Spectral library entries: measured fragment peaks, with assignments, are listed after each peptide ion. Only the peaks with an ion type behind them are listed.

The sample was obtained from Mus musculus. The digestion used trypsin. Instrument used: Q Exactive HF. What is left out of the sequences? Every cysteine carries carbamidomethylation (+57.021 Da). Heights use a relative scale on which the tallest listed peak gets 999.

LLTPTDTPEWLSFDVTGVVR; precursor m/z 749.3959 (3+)
159.092 469 immonium W
175.119 142 y1
199.108 68 internal-TP
199.181 238 a2
207.113 141 internal-SF-28
227.103 98 internal-PE
227.175 250 b2
235.108 80 internal-SF
257.161 52 y2-17
263.103 48 internal-FD
274.188 59 y2
314.135 94 internal-PTD
328.224 109 b3
350.135 97 internal-SFD
413.183 130 internal-PEW
415.182 160 internal-TPTD
430.278 303 y4
526.266 50 internal-PEWL
531.325 443 y5
630.394 462 y6
742.401 54 b7
745.421 626 y7
892.490 390 y8
950.482 106 b9-18
961.513 52 y9-18
968.493 175 b9
979.521 999 y9
1092.609 189 y10
1136.563 79 b10-18
1154.573 107 b10
1278.681 63 y11
1504.780 98 y13
P(correct): 99%

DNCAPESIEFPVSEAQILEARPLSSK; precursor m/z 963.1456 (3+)
199.108 78 internal-PE-28
227.102 174 internal-PE
230.077 226 b2
296.124 119 internal-PES-18
314.134 218 internal-PES
330.166 76 internal-ESI
390.108 471 b3
427.219 82 internal-PESI
531.311 117 y5
556.261 227 internal-PESIE
703.330 246 internal-PESIEF
758.454 192 y7
862.982 388 y16^2
887.499 210 y8
936.511 186 y17^2
1000.582 237 y9
1001.031 116 y18^2
1101.082 103 y20^2
1113.664 147 y10
1214.146 537 y22^2
1241.730 123 y11
1312.768 180 y12
1441.812 102 y13
1528.835 246 y14
1724.958 999 y16
1872.026 258 y17
2001.062 122 y18
P(correct): 99%